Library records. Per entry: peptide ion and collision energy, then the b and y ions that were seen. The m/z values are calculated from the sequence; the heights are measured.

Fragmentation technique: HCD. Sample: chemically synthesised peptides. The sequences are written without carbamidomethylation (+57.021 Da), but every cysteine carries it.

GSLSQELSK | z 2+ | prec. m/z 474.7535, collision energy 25
145.061 (int. 11) b2
147.113 (int. 5) y1
234.145 (int. 13) y2
258.145 (int. 4) b3
345.177 (int. 4) b4
346.185 (int. 2) y6++
347.229 (int. 5) y3
402.727 (int. 29) y7++
446.243 (int. 3) y8++
476.271 (int. 8) y4
604.330 (int. 20) y5
691.362 (int. 100) y6
804.446 (int. 26) y7

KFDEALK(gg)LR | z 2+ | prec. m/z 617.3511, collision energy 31
175.119 (int. 11) y1
276.171 (int. 8) b2
288.203 (int. 8) y2
391.198 (int. 10) b3
520.240 (int. 2) b4
530.341 (int. 18) y3
591.277 (int. 2) b5
643.425 (int. 22) y4
704.361 (int. 3) b6
714.462 (int. 36) y5
843.505 (int. 39) y6
946.499 (int. 3) b7
958.532 (int. 100) y7
1105.600 (int. 100) y8

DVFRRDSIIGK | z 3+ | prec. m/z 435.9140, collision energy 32
147.113 (int. 33) y1
204.134 (int. 37) y2
215.103 (int. 8) b2
317.218 (int. 9) y3
337.690 (int. 16) b5++
395.204 (int. 82) b6++
438.720 (int. 100) b7++
495.262 (int. 65) b8++
517.334 (int. 4) y5
518.272 (int. 1) b4
546.320 (int. 2) y9++
551.804 (int. 27) b9++
580.315 (int. 41) b10++
989.516 (int. 2) b8

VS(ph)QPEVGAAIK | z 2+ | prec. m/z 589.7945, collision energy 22
147.113 (int. 6) y1
260.197 (int. 3) y2
267.074 (int. 5) b2
331.234 (int. 3) y3
392.732 (int. 19) y8++
395.133 (int. 6) b3
456.761 (int. 3) y9++
459.293 (int. 15) y5
558.361 (int. 6) y6
621.228 (int. 2) b5
687.404 (int. 3) y7
784.456 (int. 100) y8
912.515 (int. 7) y9
1079.513 (int. 3) y10

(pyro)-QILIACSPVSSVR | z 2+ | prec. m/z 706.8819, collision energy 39
175.119 (int. 25) y1
225.123 (int. 4) b2
274.187 (int. 3) y2
338.207 (int. 33) b3
361.219 (int. 6) y3
448.251 (int. 15) y4
451.292 (int. 19) b4
522.329 (int. 5) b5
644.373 (int. 34) y6
731.405 (int. 34) y7
891.435 (int. 48) y8
962.472 (int. 100) y9
1075.556 (int. 9) y10

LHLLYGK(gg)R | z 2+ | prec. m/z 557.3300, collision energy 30
175.119 (int. 11) y1
251.150 (int. 83) b2
364.234 (int. 40) b3
417.257 (int. 2) y2
432.259 (int. 2) y6++
474.278 (int. 13) y3
477.318 (int. 5) b4
500.788 (int. 50) y7++
637.342 (int. 34) y4
640.382 (int. 3) b5
750.426 (int. 60) y5
863.510 (int. 100) y6

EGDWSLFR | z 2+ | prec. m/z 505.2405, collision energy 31
175.119 (int. 15) y1
187.071 (int. 2) b2
322.187 (int. 31) y2
354.695 (int. 2) y5++
435.271 (int. 35) y3
522.303 (int. 100) y4
708.383 (int. 24) y5
823.410 (int. 10) y6
880.431 (int. 8) y7